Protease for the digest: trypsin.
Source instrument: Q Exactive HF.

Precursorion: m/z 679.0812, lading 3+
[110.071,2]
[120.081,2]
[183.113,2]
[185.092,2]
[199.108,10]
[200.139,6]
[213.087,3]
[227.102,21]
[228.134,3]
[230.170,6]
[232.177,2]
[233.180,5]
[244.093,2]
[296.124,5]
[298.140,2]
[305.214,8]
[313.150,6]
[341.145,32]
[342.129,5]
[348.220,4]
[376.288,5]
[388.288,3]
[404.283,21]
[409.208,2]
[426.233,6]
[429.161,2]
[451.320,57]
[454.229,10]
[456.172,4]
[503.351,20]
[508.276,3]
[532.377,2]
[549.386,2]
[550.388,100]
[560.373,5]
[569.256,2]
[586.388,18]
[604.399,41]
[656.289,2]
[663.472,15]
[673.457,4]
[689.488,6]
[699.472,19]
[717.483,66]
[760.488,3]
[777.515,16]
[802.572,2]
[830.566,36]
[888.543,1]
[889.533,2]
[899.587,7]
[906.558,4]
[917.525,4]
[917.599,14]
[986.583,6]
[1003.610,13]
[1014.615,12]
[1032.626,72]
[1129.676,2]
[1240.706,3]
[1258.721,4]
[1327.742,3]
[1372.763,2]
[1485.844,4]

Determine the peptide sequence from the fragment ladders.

A neutral mass of 2034.222 Da follows from the precursor at m/z 679.0812 with charge 3+.

Take water plus a proton (19.018) as the start and read the y series from the C-terminus:
y1 451.320: +432.302 = K(+304.21)
y2 550.388: +99.068 = V
y3 663.472: +113.084 = L/I
y4 777.515: +114.043 = N
y5 906.558: +129.043 = E
y6 1003.610: +97.052 = P
End of the y ladder to MH+: 1031.62 = unidentified residues

The b series is read from the N-terminus and starts from a proton (1.007):
b1 404.283: +403.276 = V with the terminal +304.21
b2 503.351: +99.068 = V
b3 604.399: +101.048 = T
b4 717.483: +113.084 = L/I
b5 830.566: +113.083 = L/I
b6 917.599: +87.033 = S
b7 1032.626: +115.027 = D
b8 1129.676: +97.050 = P
b9 1258.721: +129.045 = E
b10 1372.763: +114.042 = N
b11 1485.844: +113.081 = L/I
Last b -> MH+ - H2O (whole peptide): 531.37 = maybe K(+304.21) + V; order not shown

(+304.21)-VVTLLSDPENIVK(+304.21), calculated mass 2034.222 Da, is the peptide that was matched. The ladders do not distinguish L from I.

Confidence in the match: near certain, 99%
Annotated peaks: 550.388 (y2) | 1032.626 (b7) | 717.483 (b4) | 451.320 (y1) | 604.399 (b3) | 830.566 (b5) | 341.145 (internal PEN) | 404.283 (b1) | 227.102 (internal PE) | 503.351 (b2) | 699.472 (b4-H2O) | 586.388 (b3-H2O) | 777.515 (y4) | 663.472 (y3) | 917.599 (b6) | 1003.610 (y6) | 1014.615 (b7-H2O) | 199.108 (internal PE-CO) | 454.229 (internal PENI) | 305.214 (tag ion) | 899.587 (b6-H2O) | 200.139 (internal NI-CO) | 986.583 (y6-NH3) | 689.488 (a4) | 342.129 (internal DPE) | 376.288 (a1) | 906.558 (y5) | 1258.721 (b9) | 1485.844 (b11) | 456.172 (internal DPEN) | 760.488 (y4-NH3) | 228.134 (internal NI) | 1240.706 (b9-H2O) | 213.087 (internal DP) | 889.533 (y5-NH3) | 185.092 (internal DP-CO) | 802.572 (a5) | 1372.763 (b10) | 244.093 (internal EN) | 1129.676 (b8) | 429.161 (internal SDPE) | 532.377 (y2-H2O) | 888.543 (y5-H2O)